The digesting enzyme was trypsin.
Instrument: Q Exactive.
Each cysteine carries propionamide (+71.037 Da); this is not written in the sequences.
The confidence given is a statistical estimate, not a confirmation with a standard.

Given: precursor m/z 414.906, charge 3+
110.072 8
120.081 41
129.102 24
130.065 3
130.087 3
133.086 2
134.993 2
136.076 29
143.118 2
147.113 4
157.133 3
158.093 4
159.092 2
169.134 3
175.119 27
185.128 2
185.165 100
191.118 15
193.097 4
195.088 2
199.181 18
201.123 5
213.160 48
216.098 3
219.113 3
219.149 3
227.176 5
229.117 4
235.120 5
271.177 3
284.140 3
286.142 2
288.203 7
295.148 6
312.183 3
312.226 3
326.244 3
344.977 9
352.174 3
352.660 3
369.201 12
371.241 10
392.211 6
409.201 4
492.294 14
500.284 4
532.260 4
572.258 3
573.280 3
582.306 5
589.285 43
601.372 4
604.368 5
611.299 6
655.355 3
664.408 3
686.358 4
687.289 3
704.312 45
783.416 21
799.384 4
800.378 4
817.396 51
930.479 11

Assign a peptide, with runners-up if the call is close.
AFLKPWEPVR - 95%

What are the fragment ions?
immonium F 120.08; y1-NH3+ 158.09; immonium W 159.09; y1+ 175.12; a2+ 191.12; b2+ 219.11; y3+ 371.24; y6++ 392.21; y4+ 500.28; y5+ 686.36; y6+ 783.42
Further peaks fit a co-eluting peptide: VLVILDGYGHR, charge 3, m/z 414.57; its peaks: b2+ 213.16; b3+ 312.23; y3+ 369.20; y4+ 532.26; y5+ 589.29; y6+ 704.31; y7+ 817.40; y8+ 930.48